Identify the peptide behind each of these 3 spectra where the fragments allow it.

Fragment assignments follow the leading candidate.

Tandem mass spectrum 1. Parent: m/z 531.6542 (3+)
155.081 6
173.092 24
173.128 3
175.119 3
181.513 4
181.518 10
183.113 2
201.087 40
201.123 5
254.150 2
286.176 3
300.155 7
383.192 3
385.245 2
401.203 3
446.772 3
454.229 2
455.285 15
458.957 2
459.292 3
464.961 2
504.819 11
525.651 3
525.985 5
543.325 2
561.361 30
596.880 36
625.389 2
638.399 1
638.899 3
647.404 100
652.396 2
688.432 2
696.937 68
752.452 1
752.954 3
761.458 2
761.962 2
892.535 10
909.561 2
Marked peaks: y1 +R 175.119 | y5 543.325 | y8 +PLR 909.561 | y8^2 455.285 | y9^2 +V 504.819 | y10^2 +L 561.361 | y11^2 +A 596.880 | y12^2 +T 647.404 | y13^2 +V 696.937 | y13^3 464.961 | y14^2 +E 761.458 | b2 +AE 201.087 | b3 +V 300.155 | b4 +T 401.203 | y8-NH3 892.535 | y8-NH3^2 446.772 | y12-H2O^2 638.399 | y14-H2O^2 752.452 | b4-H2O 383.192 | b5-H2O 454.229 | a2 173.092 | precursor-H2O^3 525.651 | int GP 155.081 | int VT-CO 173.128 | int VT-H2O 183.113 | int VT 201.123 | int TAL 286.176 | int VTAL 385.245 | precursor-H2O^3+i 525.985 | y14^2+i 761.962
Proposed peptide: AEVTALVPLRGPLTR
Estimated confidence: almost certain
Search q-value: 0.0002 | Observed mass: 1591.941 Da

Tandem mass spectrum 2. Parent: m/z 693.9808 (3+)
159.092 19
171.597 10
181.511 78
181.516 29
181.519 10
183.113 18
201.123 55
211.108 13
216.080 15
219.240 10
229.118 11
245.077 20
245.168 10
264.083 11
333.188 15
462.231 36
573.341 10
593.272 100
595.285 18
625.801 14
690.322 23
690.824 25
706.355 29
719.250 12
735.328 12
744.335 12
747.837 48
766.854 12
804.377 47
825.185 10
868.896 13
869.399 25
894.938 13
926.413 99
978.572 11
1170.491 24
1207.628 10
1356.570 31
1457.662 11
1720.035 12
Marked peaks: y3 +ASR 333.188 | y4 +E 462.231 | y5 +M 593.272 | y6 +I 706.355 | y10^2 625.801 | y11^2 +E 690.322 | y12^2 +D 747.837 | y13^2 +L 804.377 | y14^2 +E 868.896 | y15^2 +D 926.413 | b2 +EV 229.118 | b12^2 744.335 | b2-H2O 211.108 | b10-H2O 1170.491 | b11-H2O 1356.570 | b12-H2O^2 735.328 | a2 201.123 | int DE 245.077 | immonium W 159.092 | y11^2+i 690.824 | y14^2+i 869.399
Proposed peptide: EVDELDERDSWIMEASR
Estimated confidence: almost certain
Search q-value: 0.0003 | Observed mass: 2078.921 Da

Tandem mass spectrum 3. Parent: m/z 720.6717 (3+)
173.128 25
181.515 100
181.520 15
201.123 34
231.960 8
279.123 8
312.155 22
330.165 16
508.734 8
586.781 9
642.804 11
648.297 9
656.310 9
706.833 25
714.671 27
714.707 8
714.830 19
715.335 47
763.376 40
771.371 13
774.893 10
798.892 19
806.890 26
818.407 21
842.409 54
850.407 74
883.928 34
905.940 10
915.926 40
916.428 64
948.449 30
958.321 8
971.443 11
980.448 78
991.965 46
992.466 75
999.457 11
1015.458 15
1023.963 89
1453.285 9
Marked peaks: y9 999.457 | y11^2 +ER 642.804 | y12^2 +Q 706.833 | y13^2 +L 763.376 | y14^2 +A 798.892 | y15^2 +S 842.409 | y16^2 +M[Oxidation] 915.926 | y17^2 +E 980.448 | y18^2 +S 1023.963 | b2 +IS 201.123 | b3 +E 330.165 | y16-CH4SO^2 883.928 | y17-CH4SO^2 948.449 | y17-H2O^2 971.443 | y18-CH4SO^2 991.965 | y18-NH3^2 1015.458 | b3-H2O 312.155 | a2 173.128 | precursor-H2O^3 714.671 | y16^2+i 916.428 | y18-CH4SO^2+i 992.466
Proposed peptide: ISEM[Oxidation]SALQERPATSYMSSR
Estimated confidence: about even
Other contenders: ISEMSALQERPATSYM[Oxidation]SSR [about even]
The doubt is over which residue is modified.
Observed mass: 2158.993 Da

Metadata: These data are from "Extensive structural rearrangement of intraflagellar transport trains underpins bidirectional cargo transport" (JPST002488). The sample was sourced from Chlamydomonas reinhardtii. The digesting enzyme was trypsin. The experiment used Orbitrap Eclipse as its mass spectrometer.